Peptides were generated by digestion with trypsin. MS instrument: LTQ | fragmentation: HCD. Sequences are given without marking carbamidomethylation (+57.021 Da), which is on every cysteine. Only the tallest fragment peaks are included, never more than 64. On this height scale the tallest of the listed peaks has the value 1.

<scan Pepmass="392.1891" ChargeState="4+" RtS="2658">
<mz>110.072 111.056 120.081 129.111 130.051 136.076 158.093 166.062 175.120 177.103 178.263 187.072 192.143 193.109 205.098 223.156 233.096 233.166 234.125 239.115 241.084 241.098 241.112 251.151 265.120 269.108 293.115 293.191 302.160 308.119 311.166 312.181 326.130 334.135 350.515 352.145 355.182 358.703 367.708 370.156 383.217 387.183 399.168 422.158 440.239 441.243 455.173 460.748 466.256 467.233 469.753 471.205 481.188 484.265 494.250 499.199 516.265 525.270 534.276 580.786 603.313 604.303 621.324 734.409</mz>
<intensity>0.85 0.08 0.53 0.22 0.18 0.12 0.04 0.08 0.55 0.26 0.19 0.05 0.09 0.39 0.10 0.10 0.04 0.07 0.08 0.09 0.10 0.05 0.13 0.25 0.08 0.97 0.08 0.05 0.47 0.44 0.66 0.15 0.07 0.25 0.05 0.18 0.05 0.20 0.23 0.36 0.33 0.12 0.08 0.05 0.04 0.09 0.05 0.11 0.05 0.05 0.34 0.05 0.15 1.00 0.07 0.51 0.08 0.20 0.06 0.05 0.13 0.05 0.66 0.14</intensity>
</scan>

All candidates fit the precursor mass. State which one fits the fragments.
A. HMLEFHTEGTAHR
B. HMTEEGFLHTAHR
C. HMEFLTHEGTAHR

B (HMTEEGFLHTAHR). Matched b and y ions by option: 5 for A, 14 for B and 5 for C.

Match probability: 99%
Labelled peaks: 175.120 y1 | 312.181 y2 | 383.217 y3 | 484.265 y4 | 621.324 y5 | 311.166 y5++ | 734.409 y6 | 367.708 y6++ | 441.243 y7++ | 469.753 y8++ | 534.276 y9++ | 269.108 b2 | 370.156 b3 | 499.199 b4 | 158.093 y1-NH3 | 466.256 y4-H2O | 467.233 y4-NH3 | 234.125 y4-NH3++ | 603.313 y5-H2O | 604.303 y5-NH3 | 302.160 y5-H2O++ | 358.703 y6-H2O++ | 460.748 y8-H2O++ | 525.270 y9-H2O++ | 352.145 b3-H2O | 481.188 b4-H2O | 241.098 b4-H2O++ | 241.112 a2 | 471.205 a4 | 177.103 internal GF-CO | 187.072 internal EG | 205.098 internal GF | 223.156 internal LH-CO | 233.096 internal MT | 239.115 internal HT | 251.151 internal LH | 110.072 imm(H) | 120.081 imm(F)